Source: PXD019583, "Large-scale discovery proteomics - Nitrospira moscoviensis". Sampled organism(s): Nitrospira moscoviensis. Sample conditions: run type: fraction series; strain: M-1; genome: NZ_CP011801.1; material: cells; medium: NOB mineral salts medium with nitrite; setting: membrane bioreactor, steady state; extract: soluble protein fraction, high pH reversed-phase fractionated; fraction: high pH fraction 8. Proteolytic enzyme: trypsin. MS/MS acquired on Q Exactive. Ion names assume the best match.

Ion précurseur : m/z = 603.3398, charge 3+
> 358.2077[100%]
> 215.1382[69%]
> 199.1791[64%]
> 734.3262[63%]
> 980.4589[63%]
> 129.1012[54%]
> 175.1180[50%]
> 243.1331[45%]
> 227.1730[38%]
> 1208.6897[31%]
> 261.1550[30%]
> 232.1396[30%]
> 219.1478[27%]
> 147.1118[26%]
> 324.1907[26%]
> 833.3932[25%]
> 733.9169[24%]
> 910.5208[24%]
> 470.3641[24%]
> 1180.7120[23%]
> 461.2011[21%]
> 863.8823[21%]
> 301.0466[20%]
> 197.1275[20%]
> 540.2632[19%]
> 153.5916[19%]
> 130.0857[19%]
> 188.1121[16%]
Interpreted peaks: y1 147.1118 | y2 261.1550 | y3 358.2077 | b2 243.1331 | y1-H2O 129.1012 | y1-NH3 130.0857 | b3-H2O 324.1907 | a2 215.1382
Hits:
1) ELVAQPIRDAIMIPNK	0.90
Modifications: none | Elemental formula: C80H138N22O23S | Precursor mass error: -2.8 ppm | Explained intensity: 37% | Backbone bonds with an ion: 4 of 15 | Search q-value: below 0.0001 | Source protein: Polyribonucleotide nucleotidyltransferase (pnp, A0A0K2GJQ2) | Measured neutral mass: 1806.998 Da | Residues the ladder does not order: E1-L2, V3-I13